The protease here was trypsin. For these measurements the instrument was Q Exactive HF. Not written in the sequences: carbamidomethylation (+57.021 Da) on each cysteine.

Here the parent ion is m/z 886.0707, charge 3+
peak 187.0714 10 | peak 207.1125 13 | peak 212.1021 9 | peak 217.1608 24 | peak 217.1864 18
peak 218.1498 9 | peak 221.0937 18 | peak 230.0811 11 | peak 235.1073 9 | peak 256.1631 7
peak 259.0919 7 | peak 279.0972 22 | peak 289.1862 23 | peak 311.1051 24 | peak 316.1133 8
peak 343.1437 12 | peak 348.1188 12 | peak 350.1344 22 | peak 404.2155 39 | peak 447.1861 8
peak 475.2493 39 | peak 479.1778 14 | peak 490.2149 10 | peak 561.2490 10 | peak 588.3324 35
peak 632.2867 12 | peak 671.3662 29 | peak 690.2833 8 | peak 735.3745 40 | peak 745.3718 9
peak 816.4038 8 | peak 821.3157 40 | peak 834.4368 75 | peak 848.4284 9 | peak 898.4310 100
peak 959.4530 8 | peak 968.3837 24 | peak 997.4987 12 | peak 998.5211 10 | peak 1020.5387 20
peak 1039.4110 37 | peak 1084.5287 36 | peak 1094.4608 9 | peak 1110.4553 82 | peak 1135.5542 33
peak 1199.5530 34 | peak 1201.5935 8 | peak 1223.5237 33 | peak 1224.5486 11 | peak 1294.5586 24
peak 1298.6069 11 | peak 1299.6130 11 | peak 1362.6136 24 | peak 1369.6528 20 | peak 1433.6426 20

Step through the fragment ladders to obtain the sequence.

Since the precursor at m/z 886.0707 has charge 3+, its neutral mass is 2655.190 Da.

y-ion series, C-terminus onward, starting at 19.018 (water plus a proton):
y2 218.1498: +199.1320 = a gap consistent with A + K
y3 289.1862: +71.0364 = A
y4 404.2155: +115.0293 = D
y5 475.2493: +71.0338 = A
y6 588.3324: +113.0831 = L/I
y7 735.3745: +147.0421 = M(+15.99)
y8 898.4310: +163.0565 = Y
y9 997.4987: +99.0677 = V
y10 1084.5287: +87.0300 = S
y11 1199.5530: +115.0243 = D
y12 1362.6136: +163.0606 = Y
y13 1433.6426: +71.0290 = A
Beyond the last y ion, up to the whole peptide (MH+): 1222.55 = residues left unassigned

Here is the b series, read from the N-terminus and starting from a proton (1.007):
b2 221.0937: +220.0864 = a gap consistent with G + Y
b3 350.1344: +129.0407 = E
b4 479.1778: +129.0434 = E
b6 690.2833: +211.1055 = a gap consistent with N + P
b7 821.3157: +131.0324 = M
b8 968.3837: +147.0680 = F
b9 1039.4110: +71.0273 = A
b10 1110.4553: +71.0443 = A
b11 1223.5237: +113.0684 = L/I
b12 1294.5586: +71.0349 = A

From these steps alone: [gap 220.0864]EE[gap 211.1055]MFAALAYDSVYM(ox)LADA[gap 199.1320]. Each L may be isoleucine.

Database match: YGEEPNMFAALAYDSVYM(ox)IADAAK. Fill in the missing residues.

220.0864 Da is YG, whose residues add up to 220.085.
211.1055 Da is PN, whose residues add up to 211.096.
199.1320 Da is AK, whose residues add up to 199.132.
Peptide mass: 2655.187 Da (calculated).

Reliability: 99%
Assignments: 218.1498: y_2, 289.1862: y_3, 404.2155: y_4, 475.2493: y_5, 588.3324: y_6, 735.3745: y_7, 898.4310: y_8, 997.4987: y_9, 1084.5287: y_10, 1199.5530: y_11, 1362.6136: y_12, 1433.6426: y_13, 221.0937: b_2, 350.1344: b_3, 479.1778: b_4, 690.2833: b_6, 821.3157: b_7, 968.3837: b_8, 1039.4110: b_9, 1110.4553: b_10, 1223.5237: b_11, 1294.5586: b_12, 671.3662: y_7-CH4SO, 834.4368: y_8-CH4SO, 1020.5387: y_10-CH4SO, 1135.5542: y_11-CH4SO, 1369.6528: y_13-CH4SO, 187.0714: int. GE, 207.1125: int. AY-CO, 212.1021: int. PN, 235.1073: int. AY, 256.1631: int. AAL, 259.0919: int. EE, 279.0972: int. YD, 311.1051: int. YM(ox), 316.1133: int. GEE, 343.1437: int. PNM, 447.1861: int. M(ox)IAD, 561.2490: int. PNMFA, 632.2867: int. PNMFAA